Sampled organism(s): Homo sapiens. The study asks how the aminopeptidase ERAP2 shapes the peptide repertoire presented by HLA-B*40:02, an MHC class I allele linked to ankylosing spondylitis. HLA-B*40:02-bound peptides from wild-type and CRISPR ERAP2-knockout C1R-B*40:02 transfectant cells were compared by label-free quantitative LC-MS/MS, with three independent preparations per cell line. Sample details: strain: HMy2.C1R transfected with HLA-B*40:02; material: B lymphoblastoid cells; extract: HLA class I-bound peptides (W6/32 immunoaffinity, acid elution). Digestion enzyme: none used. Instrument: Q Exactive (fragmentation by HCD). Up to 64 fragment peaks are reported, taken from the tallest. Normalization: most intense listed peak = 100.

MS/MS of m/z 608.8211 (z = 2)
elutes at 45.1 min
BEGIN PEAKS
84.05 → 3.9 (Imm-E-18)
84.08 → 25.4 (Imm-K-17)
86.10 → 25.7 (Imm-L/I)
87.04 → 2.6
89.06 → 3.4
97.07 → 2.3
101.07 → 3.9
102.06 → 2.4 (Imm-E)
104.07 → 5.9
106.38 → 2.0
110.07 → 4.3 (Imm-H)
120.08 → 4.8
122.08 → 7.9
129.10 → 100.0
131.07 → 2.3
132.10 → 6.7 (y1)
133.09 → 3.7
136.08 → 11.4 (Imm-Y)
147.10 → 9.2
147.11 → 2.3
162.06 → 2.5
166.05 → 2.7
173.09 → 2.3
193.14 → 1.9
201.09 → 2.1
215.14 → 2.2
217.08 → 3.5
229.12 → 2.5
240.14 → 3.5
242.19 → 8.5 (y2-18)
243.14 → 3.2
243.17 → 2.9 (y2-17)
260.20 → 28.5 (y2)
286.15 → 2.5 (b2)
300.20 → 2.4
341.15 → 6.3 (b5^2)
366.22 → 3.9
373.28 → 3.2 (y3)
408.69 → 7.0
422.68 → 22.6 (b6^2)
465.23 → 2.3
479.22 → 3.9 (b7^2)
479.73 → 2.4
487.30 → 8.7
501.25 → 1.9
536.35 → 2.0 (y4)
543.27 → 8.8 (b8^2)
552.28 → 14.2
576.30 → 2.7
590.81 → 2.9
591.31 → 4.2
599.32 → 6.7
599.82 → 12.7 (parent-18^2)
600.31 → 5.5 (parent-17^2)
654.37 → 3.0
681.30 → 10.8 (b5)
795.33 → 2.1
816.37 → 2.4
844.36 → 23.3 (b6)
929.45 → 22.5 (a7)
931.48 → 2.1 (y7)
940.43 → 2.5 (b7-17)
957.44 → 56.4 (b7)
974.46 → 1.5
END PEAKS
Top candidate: REHEEYLKL, near certain, 99%
Mods: none
Elemental formula: C54H85N15O17
Explained intensity: 55%
Protein match: DDRGK domain-containing protein 1 (DDRGK1, Q96HY6)
Location: 184-192
Protein's organism: Homo sapiens
Observed mass: 1215.628 Da